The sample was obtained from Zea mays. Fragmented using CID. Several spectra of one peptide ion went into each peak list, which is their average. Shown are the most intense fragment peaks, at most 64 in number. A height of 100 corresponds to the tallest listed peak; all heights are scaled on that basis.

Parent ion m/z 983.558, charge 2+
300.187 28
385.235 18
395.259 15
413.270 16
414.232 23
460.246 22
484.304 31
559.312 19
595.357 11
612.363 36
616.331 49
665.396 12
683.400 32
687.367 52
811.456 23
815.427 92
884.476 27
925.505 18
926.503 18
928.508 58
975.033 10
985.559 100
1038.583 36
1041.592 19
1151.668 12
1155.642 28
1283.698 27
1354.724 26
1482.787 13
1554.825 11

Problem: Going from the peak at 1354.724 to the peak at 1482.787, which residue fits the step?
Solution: Gap: 128.063 | Match: glutamine (Q) | Residue mass: 128.059

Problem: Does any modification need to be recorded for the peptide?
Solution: None.

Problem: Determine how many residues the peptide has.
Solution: Length: 19 residues.

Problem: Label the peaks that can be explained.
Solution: 460.246 = y4+, 559.312 = y5+, 616.331 = y6+, 687.367 = y7+, 815.427 = y8+, 928.508 = y9+, 1041.592 = y10+, 1155.642 = y11+, 1283.698 = y12+, 1354.724 = y13+, 1482.787 = y14+, 884.476 = y17++, 300.187 = b3+, 413.270 = b4+, 484.304 = b5+, 612.363 = b6+, 683.400 = b7+, 811.456 = b8+, 925.505 = b9+, 1038.583 = b10+, 1151.668 = b11+, 395.259 = b4-H2O+, 665.396 = b7-H2O+, 975.033 = precursor-NH3++, 385.235 = VTIA internal, 414.232 = TIAQ internal, 926.503 = b9+ isotope

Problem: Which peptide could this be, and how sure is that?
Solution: VVTIAQAQNLIQAGVDGLR, probability 99%